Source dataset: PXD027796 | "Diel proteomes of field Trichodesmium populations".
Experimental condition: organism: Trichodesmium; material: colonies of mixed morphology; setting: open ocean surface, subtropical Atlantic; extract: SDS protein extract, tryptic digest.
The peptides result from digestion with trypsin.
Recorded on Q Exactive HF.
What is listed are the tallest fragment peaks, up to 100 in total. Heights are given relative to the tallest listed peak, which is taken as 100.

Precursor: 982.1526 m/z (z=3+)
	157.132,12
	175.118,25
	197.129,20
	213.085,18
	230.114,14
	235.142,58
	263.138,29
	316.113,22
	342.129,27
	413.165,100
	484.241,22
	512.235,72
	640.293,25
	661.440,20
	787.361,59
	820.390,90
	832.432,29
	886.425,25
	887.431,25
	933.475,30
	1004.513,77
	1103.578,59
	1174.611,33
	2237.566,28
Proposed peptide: PDEAVQFVEQTQVDALAVAIGTSHGAYK
Estimated probability: 90%
Could also be: -
PTMs: none
Theoretical neutral mass: 2943.4614 Da
Precursor error: -8.6 ppm
Share of listed intensity explained: 76%
Bond coverage: 12 of 27
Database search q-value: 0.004
Neutral mass: 2943.436 Da
Termini: one end was not made by the enzyme
Residues whose order the peaks leave open: P1-D2, E9-L16, G21-K28
Ions assigned: 213.085: b2 | 230.114: internal QT | 316.113: internal DEA | 342.129: b3 | 413.165: b4 | 484.241: a5 | 512.235: b5 | 640.293: b6 | 787.361: b7 | 820.390: y8 | 886.425: b8 | 887.431: b8 iso1 | 933.475: y9 | 1004.513: y10 | 1103.578: y11 | 1174.611: y12